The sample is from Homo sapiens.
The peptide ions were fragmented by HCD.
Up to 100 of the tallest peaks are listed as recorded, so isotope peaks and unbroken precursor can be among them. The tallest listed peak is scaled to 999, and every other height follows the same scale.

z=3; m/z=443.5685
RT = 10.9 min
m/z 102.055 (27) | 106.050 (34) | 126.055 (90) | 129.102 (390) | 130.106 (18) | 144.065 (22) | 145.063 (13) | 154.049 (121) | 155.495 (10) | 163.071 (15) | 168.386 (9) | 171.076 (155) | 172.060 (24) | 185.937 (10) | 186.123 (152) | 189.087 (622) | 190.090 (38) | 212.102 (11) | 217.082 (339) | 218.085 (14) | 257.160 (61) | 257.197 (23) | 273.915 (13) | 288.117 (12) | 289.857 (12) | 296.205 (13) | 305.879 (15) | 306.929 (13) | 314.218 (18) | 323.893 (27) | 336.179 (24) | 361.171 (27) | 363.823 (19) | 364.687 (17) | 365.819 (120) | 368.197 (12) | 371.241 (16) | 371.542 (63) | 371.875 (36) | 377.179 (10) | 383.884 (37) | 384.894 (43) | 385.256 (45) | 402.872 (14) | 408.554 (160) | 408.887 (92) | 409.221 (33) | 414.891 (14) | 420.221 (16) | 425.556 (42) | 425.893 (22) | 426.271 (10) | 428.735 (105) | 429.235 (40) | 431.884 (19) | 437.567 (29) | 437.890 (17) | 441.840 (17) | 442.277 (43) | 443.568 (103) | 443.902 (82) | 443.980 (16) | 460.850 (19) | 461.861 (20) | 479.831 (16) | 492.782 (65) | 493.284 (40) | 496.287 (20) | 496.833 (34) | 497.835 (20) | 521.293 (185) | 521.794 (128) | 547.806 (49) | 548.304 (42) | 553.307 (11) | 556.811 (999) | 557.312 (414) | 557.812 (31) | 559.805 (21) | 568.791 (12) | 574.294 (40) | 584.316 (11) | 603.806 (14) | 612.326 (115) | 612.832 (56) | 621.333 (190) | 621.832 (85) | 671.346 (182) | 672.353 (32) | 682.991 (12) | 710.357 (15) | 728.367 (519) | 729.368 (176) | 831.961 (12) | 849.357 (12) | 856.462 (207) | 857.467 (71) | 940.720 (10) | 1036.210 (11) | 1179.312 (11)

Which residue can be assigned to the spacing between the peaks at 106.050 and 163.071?
Taking the difference yields 57.021, in agreement with glycine (G), residue mass 57.021.

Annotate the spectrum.
ion	m/z
E immonium	102.06
y1+	106.05
y2-H2O+	145.06
y2+	163.07
GK internal	186.12
a2+	189.09
a2+ isotope	190.09
GPG internal	212.10
b2+	217.08
b2+ isotope	218.09
AGK internal	257.16
KK internal	257.20
b3+	288.12
GKK internal	314.22
y7++	336.18
y4+	361.17
y8++	364.69
GKKG internal	371.24
y12+++	371.54
y12+++ isotope	371.88
AGKK internal	385.26
y9-NH3++	420.22
y9++	428.74
y9++ isotope	429.24
precursor-H2O+++	437.57
precursor-NH3+++	437.89
precursor+++	443.57
precursor+++ isotope	443.90
y10++	492.78
y10++ isotope	493.28
y11++	521.29
y11++ isotope	521.79
y12-H2O++	547.81
y12-H2O++ isotope	548.30
y12++	556.81
y12++ isotope	557.31
y12++ 2nd isotope	557.81
y6+	574.29
b13++	612.33
b13++ isotope	612.83
y13++	621.33
y13++ isotope	621.83
y7+	671.35
y7+ isotope	672.35
y8-H2O+	710.36
y8+	728.37
y8+ isotope	729.37
y9+	856.46
y9+ isotope	857.47

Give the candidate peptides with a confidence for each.
SEAGKKGPGRPTGS, near certain